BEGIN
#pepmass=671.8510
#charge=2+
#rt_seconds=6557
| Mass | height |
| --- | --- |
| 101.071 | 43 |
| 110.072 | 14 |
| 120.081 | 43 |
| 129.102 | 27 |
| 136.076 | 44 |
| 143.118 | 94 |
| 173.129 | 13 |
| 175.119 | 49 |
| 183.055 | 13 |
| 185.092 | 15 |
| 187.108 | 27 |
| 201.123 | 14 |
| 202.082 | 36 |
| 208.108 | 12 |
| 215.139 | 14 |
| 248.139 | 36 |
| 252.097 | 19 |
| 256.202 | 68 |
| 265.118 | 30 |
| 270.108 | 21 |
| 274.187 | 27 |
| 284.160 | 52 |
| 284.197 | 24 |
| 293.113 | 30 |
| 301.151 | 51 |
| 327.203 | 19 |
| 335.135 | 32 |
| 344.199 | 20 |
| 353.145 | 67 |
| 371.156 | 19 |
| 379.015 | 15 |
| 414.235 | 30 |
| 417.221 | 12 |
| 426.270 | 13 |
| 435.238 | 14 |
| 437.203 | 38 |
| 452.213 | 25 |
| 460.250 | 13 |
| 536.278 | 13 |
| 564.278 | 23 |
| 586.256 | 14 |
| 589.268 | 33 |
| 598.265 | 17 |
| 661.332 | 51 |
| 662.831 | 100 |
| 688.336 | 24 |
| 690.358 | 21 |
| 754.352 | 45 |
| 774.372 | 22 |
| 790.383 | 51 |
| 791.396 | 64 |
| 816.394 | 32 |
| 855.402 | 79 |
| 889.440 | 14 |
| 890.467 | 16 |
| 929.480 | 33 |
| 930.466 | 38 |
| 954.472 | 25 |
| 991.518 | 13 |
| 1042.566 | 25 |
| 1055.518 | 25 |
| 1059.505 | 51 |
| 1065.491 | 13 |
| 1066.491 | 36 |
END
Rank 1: (+57.02)-ILEGVQADADVR
ID confidence: 0.60
Measured neutral mass: 1341.687 Da
Fragment matches: imm Q at 101.071; a1 at 143.118; y1 at 175.119; a2 at 256.202; y2 at 274.187; b2 at 284.197; y4 at 460.250; y7 at 774.372; y9 at 930.466; y10 at 1059.505

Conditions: Proteins were subjected to digestion with trypsin. Peptides were fragmented with HCD and the spectra were recorded on Q Exactive.